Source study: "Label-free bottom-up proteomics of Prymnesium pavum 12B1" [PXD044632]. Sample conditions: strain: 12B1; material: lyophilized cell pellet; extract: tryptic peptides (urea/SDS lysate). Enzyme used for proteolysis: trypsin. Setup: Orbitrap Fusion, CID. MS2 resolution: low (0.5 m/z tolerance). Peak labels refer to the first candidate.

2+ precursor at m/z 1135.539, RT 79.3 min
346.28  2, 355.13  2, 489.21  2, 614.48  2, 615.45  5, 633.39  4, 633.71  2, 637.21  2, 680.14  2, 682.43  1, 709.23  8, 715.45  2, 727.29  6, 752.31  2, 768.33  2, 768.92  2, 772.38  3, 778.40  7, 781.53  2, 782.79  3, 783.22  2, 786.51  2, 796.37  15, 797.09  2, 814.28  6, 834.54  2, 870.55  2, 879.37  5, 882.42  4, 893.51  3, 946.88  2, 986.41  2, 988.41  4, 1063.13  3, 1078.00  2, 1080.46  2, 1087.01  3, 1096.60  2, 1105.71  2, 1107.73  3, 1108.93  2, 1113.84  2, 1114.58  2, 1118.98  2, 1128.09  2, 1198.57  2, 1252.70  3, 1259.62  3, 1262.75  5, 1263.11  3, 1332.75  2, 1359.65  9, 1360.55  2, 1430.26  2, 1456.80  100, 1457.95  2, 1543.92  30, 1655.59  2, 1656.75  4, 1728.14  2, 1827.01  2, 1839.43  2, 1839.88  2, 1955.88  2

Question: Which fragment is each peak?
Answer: 614.48 (y(6)) | 715.45 (y(7) +T) | 1262.75 (y(12)) | 1359.65 (y(13) +P) | 1456.80 (y(14) +P) | 1543.92 (y(15) +S) | 772.38 (y(15)²⁺) | 882.42 (y(17)²⁺ +GY) | 727.29 (b(6)) | 814.28 (b(7) +S) | 1105.71 (b(10) +PPP) | 1656.75 (b(15)) | 1827.01 (b(17) +AV) | 1955.88 (b(18) +E) | 709.23 (b(6)-H2O) | 796.37 (b(7)-H2O) | 893.51 (b(8)-H2O) | 786.51 (a(7)) | 1360.55 (y(13)+i) | 1457.95 (y(14)+i)

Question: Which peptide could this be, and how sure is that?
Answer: LYTEGYSPPPGETYTAVEAPK
Probability: 99%
Other possibilities: -

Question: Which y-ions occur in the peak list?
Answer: y6, y7, y12, y13, y14, y15 and y17.

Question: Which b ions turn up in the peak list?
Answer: b6, b7, b10, b15, b17 and b18.